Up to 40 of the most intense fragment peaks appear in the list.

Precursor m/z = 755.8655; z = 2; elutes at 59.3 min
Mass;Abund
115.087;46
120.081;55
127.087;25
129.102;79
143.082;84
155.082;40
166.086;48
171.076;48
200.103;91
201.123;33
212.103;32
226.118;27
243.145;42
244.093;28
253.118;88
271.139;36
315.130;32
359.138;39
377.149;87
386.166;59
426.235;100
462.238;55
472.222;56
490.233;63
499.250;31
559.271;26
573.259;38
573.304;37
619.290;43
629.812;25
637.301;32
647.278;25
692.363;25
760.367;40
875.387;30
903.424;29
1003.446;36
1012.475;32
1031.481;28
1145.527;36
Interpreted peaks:
y1	166.086
y2	253.118
y8	1012.475
b2	143.082
b3	200.103
b4	271.139
b5	386.166
b6	499.250
b9	903.424
b10	1031.481
b11	1145.527
b12^2+	629.812
y4-H2O	462.238
a2	115.087
a4	243.145
internal LS	201.123
internal GAD	244.093
internal AGAD	315.130
imm. F	120.081
Peptide call: AAGADIKEM[Oxidation]QNLSF
Reliability: 99%
Elemental formula: C64H103N17O23S
Theoretical neutral mass: 1509.7133 Da
Error: +2.1 ppm
Bonds covered: 10 of 13
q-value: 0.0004
Protein match: Enoyl-CoA hydratase, mitochondrial (ECHS1, P30084)
Organism: Homo sapiens
Measured neutral mass: 1509.716 Da
Order taken from the database: K7-M9

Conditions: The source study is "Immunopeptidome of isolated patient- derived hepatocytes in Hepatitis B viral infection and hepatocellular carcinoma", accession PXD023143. Sample from Homo sapiens. Experimental condition: extract: HLA-I bound peptides (immunoprecipitation). There was no protease digestion in this experiment. Instrument: Orbitrap Fusion Lumos; fragmentation: HCD.